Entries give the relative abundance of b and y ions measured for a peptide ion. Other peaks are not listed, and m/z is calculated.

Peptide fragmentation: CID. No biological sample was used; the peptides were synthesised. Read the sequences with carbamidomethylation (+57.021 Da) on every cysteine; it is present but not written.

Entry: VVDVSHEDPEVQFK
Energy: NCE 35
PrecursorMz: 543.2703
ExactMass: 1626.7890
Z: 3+
mass_to_charge: [199.14, 261.16, 294.18, 314.17, 319.17, 374.21, 383.69, 413.24, 422.24, 431.72, 441.20, 489.73, 496.24, 500.27, 521.31, 554.25, 564.77, 603.79, 608.29, 637.33, 650.35, 657.82, 667.81, 715.33, 741.35, 747.40, 764.87, 862.43, 881.40, 978.45, 991.47, 1107.50, 1128.53, 1206.56, 1215.56]
h: [3, 1, 1, 1, 1, 4, 1, 1, 1, 1, 2, 1, 1, 1, 2, 1, 1, 1, 2, 1, 1, 2, 1, 100, 1, 2, 4, 1, 2, 1, 1, 1, 1, 1, 1]
annotation: ["b2", "y4^2", "y2", "b3", "b6^2", "y6^2", "b7^2", "b4", "y3", "y7^2", "b8^2", "b9^2", "y8^2", "b5", "y4", "b10^2", "y9^2", "b11^2", "y10^2", "b6", "y5", "y11^2", "b12^2", "y12^2", "b13^2", "y6", "y13^2", "y7", "b8", "b9", "y8", "b10", "y9", "b11", "y10"]

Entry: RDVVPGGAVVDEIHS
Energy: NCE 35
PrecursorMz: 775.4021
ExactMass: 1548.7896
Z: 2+
mass_to_charge: [243.11, 272.14, 341.19, 356.19, 371.20, 376.71, 426.24, 435.22, 470.27, 485.24, 492.24, 533.29, 567.32, 590.30, 597.81, 600.26, 624.35, 639.84, 654.35, 681.37, 697.35, 699.33, 722.88, 752.40, 798.40, 851.47, 869.44, 926.46, 950.54, 983.48, 1065.57, 1080.53, 1179.60, 1194.61, 1278.67, 1307.70, 1393.70]
h: [9, 4, 1, 4, 6, 1, 3, 1, 41, 7, 1, 2, 2, 1, 11, 8, 3, 1, 5, 5, 1, 7, 100, 12, 3, 18, 1, 2, 16, 2, 34, 35, 2, 38, 2, 92, 1]
annotation: ["y2", "b2", "b7^2", "y3", "b3", "b8^2", "b9^2", "y8^2", "b4", "y4", "y10^2", "b11^2", "b5", "y12^2", "b12^2", "y5", "b6", "y13^2", "b13^2", "b7", "y14^2", "y6", "b14^2", "b8", "y7", "b9", "y8", "y9", "b10", "y10", "b11", "y11", "y12", "b12", "y13", "b13", "y14"]

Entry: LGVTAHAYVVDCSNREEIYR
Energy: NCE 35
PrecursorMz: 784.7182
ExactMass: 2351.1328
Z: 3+
mass_to_charge: [226.14, 270.18, 290.17, 338.18, 355.18, 371.23, 407.22, 433.23, 442.27, 451.27, 490.25, 506.28, 579.32, 580.31, 613.78, 643.81, 650.36, 671.30, 687.33, 709.35, 720.83, 744.35, 770.36, 813.43, 822.40, 851.90, 865.45, 886.92, 887.41, 912.49, 951.44, 955.94, 979.50, 991.46, 1007.99, 1011.56, 1041.99, 1066.53, 1091.52, 1120.03, 1126.59, 1226.56, 1286.62, 1341.59, 1440.65, 1702.79]
h: [1, 1, 1, 1, 2, 3, 1, 1, 7, 7, 4, 2, 8, 6, 32, 3, 9, 14, 3, 11, 21, 4, 18, 2, 2, 36, 2, 3, 59, 3, 7, 100, 1, 41, 6, 3, 41, 3, 2, 7, 12, 3, 1, 1, 1, 1]
annotation: ["y3^2", "b3", "b6^2", "y2", "y5^2", "b4", "b8^2", "y6^2", "b5", "y3", "y7^2", "b10^2", "b6", "y4", "y9^2", "b12^2", "b7", "y10^2", "b13^2", "y5", "y11^2", "b14^2", "y12^2", "b8", "b15^2", "y13^2", "y6", "b16^2", "y14^2", "b9", "b17^2", "y15^2", "y7", "y16^2", "b18^2", "b10", "y17^2", "y8", "y18^2", "y19^2", "b11", "y9", "b12", "y10", "y11", "y13"]

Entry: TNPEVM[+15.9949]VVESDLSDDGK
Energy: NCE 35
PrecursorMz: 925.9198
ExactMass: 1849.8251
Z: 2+
mass_to_charge: [313.15, 319.16, 434.19, 442.19, 483.21, 521.22, 541.26, 582.27, 634.30, 655.79, 688.30, 705.33, 749.33, 787.37, 818.37, 836.36, 875.40, 886.43, 965.41, 1015.48, 1064.47, 1102.51, 1163.54, 1217.54, 1310.58, 1330.62, 1409.65, 1417.65, 1532.68, 1538.69, 1635.74, 1647.71, 1704.73]
h: [1, 1, 2, 2, 1, 6, 4, 2, 3, 1, 5, 1, 5, 8, 100, 11, 3, 13, 15, 5, 14, 2, 6, 3, 12, 3, 4, 1, 1, 1, 3, 1, 1]
annotation: ["b3", "y3", "y4", "b4", "y9^2", "y5", "b5", "y11^2", "y6", "y12^2", "b6", "y13^2", "y7", "b7", "y15^2", "y8", "y16^2", "b8", "y9", "b9", "y10", "b10", "y11", "b11", "y12", "b12", "y13", "b13", "b14", "y14", "y15", "b15", "b16"]

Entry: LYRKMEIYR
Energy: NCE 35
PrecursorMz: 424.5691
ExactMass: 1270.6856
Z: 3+
mass_to_charge: [175.12, 217.13, 226.14, 277.15, 281.18, 338.18, 346.70, 356.18, 411.22, 420.23, 433.26, 451.27, 467.76, 498.28, 549.29, 561.35, 579.81, 580.31, 692.39, 711.35, 821.43, 839.44, 934.52]
h: [13, 1, 1, 3, 4, 56, 26, 7, 18, 1, 3, 46, 9, 42, 6, 21, 69, 100, 3, 6, 3, 1, 1]
annotation: ["y1", "b3^2", "y3^2", "b2", "b4^2", "y2", "b5^2", "y5^2", "b6^2", "y6^2", "b3", "y3", "b7^2", "y7^2", "b8^2", "b4", "y8^2", "y4", "b5", "y5", "b6", "y6", "b7"]

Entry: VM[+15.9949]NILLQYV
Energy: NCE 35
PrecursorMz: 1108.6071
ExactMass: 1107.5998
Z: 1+
mass_to_charge: [361.15, 409.21, 474.24, 522.29, 587.32, 635.38, 700.41, 748.46, 828.46, 862.50, 991.53, 1009.54]
h: [3, 1, 7, 2, 13, 4, 30, 6, 60, 3, 100, 2]
annotation: ["b3", "y3", "b4", "y4", "b5", "y5", "b6", "y6", "b7", "y7", "b8", "y8"]

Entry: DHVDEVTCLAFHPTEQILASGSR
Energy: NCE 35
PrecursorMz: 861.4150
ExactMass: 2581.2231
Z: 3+
mass_to_charge: [253.09, 262.15, 319.17, 348.15, 352.16, 352.21, 406.20, 416.24, 467.19, 477.24, 531.28, 535.23, 579.81, 590.33, 596.23, 644.29, 648.34, 695.30, 703.41, 712.82, 721.87, 757.39, 761.34, 796.35, 811.87, 813.93, 831.47, 876.39, 893.95, 944.47, 956.38, 960.51, 1053.50, 1058.53, 1061.56, 1069.46, 1089.02, 1132.54, 1140.50, 1158.61, 1204.56, 1234.11, 1287.57, 1295.67, 1424.63, 1442.74, 1513.78, 1521.68, 1622.73, 1626.86, 1751.77, 1879.83]
h: [20, 1, 3, 2, 25, 25, 7, 3, 11, 9, 3, 4, 15, 16, 20, 4, 16, 31, 19, 18, 13, 55, 17, 26, 12, 16, 33, 7, 21, 92, 17, 9, 14, 54, 14, 19, 20, 5, 19, 100, 8, 3, 16, 15, 2, 5, 4, 2, 1, 1, 1, 1]
annotation: ["b2", "y2", "y3", "b6^2", "b3", "y7^2", "y4", "y8^2", "b4", "y5", "y10^2", "b9^2", "y11^2", "y6", "b5", "b11^2", "y12^2", "b6", "y7", "b12^2", "y13^2", "y14^2", "b13^2", "b7", "b14^2", "y15^2", "y8", "b15^2", "y16^2", "y17^2", "b8", "y9", "b18^2", "y19^2", "y10", "b9", "b19^2", "b20^2", "b10", "y11", "b22^2", "y22^2", "b11", "y12", "b12", "y13", "y14", "b13", "b14", "y15", "b15", "b16"]

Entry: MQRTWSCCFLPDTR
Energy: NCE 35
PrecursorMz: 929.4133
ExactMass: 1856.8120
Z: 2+
mass_to_charge: [260.11, 276.17, 391.19, 416.21, 488.25, 517.26, 555.72, 578.25, 601.33, 629.25, 671.29, 685.79, 703.33, 721.81, 748.40, 790.37, 791.83, 799.86, 842.36, 908.43, 950.40, 1068.46, 1110.43, 1155.49, 1257.50, 1341.57, 1370.58, 1442.62, 1467.63, 1582.66, 1683.71, 1726.78]
h: [1, 32, 1, 2, 6, 1, 1, 1, 3, 1, 1, 1, 1, 1, 2, 1, 1, 1, 1, 7, 1, 3, 1, 4, 2, 3, 13, 4, 1, 100, 1, 1]
annotation: ["b2", "y2", "y3", "b3", "y4", "b4", "b8^2", "y9^2", "y5", "b9^2", "y10^2", "b10^2", "b5", "y11^2", "y6", "b6", "b12^2", "y12^2", "b13^2", "y7", "b7", "y8", "b8", "y9", "b9", "y10", "b10", "y11", "b11", "b12", "b13", "y13"]

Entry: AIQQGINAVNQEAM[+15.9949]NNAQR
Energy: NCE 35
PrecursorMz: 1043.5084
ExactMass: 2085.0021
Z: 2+
mass_to_charge: [303.18, 313.19, 374.21, 441.25, 488.26, 498.27, 539.24, 596.26, 602.30, 611.35, 681.31, 725.39, 749.34, 796.43, 820.37, 823.39, 887.42, 895.50, 949.42, 951.45, 1009.54, 1077.47, 1137.60, 1191.52, 1266.64, 1290.59, 1337.68, 1361.62, 1475.67, 1484.72, 1588.75, 1598.76, 1645.77, 1712.80, 1773.83, 1783.84, 1911.90]
h: [2, 1, 6, 2, 7, 5, 1, 1, 15, 12, 1, 6, 24, 16, 35, 2, 19, 32, 32, 34, 13, 25, 14, 100, 16, 30, 11, 28, 43, 10, 6, 4, 15, 5, 1, 5, 7]
annotation: ["y2", "b3", "y3", "b4", "y4", "b5", "y9^2", "y10^2", "y5", "b6", "y12^2", "b7", "y6", "b8", "y7", "y15^2", "y16^2", "b9", "y8", "y17^2", "b10", "y9", "b11", "y10", "b12", "y11", "b13", "y12", "y13", "b14", "y14", "b15", "y15", "b16", "y16", "b17", "b18"]

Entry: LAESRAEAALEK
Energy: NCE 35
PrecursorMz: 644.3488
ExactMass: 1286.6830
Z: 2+
mass_to_charge: [185.13, 276.16, 314.17, 366.20, 379.20, 389.24, 401.20, 414.71, 444.25, 450.23, 460.28, 487.77, 506.77, 531.31, 552.29, 557.30, 571.30, 587.81, 628.34, 660.36, 731.39, 757.38, 828.42, 887.49, 899.46, 974.53, 1012.54, 1103.57, 1141.58, 1174.61]
h: [1, 11, 3, 1, 1, 15, 1, 3, 7, 6, 10, 100, 4, 33, 14, 7, 2, 10, 6, 4, 11, 42, 25, 1, 61, 4, 89, 5, 93, 1]
annotation: ["b2", "y2", "b3", "y7^2", "b7^2", "y3", "b4", "b8^2", "y8^2", "b9^2", "y4", "y9^2", "b10^2", "y5", "y10^2", "b5", "b11^2", "y11^2", "b6", "y6", "y7", "b7", "b8", "y8", "b9", "y9", "b10", "y10", "b11", "y11"]

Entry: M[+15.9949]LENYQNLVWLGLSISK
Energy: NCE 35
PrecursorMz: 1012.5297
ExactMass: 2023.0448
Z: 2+
mass_to_charge: [347.23, 390.17, 434.26, 452.27, 504.21, 547.34, 558.34, 604.37, 615.37, 667.28, 679.40, 717.45, 795.33, 882.47, 903.53, 909.38, 939.01, 1002.60, 1022.46, 1115.68, 1121.53, 1229.73, 1307.61, 1357.78, 1420.69, 1477.71, 1520.85, 1590.80, 1634.89, 1677.83, 1763.93, 1790.91, 1877.02, 1877.95]
h: [3, 5, 12, 8, 3, 6, 3, 32, 3, 13, 2, 34, 7, 7, 100, 12, 7, 38, 3, 14, 29, 15, 13, 20, 21, 6, 8, 12, 14, 2, 7, 1, 1, 2]
annotation: ["y3", "b3", "y4", "y8^2", "b4", "y5", "y10^2", "y6", "y11^2", "b5", "y12^2", "y7", "b6", "y15^2", "y8", "b7", "y16^2", "y9", "b8", "y10", "b9", "y11", "b10", "y12", "b11", "b12", "y13", "b13", "y14", "b14", "y15", "b15", "y16", "b16"]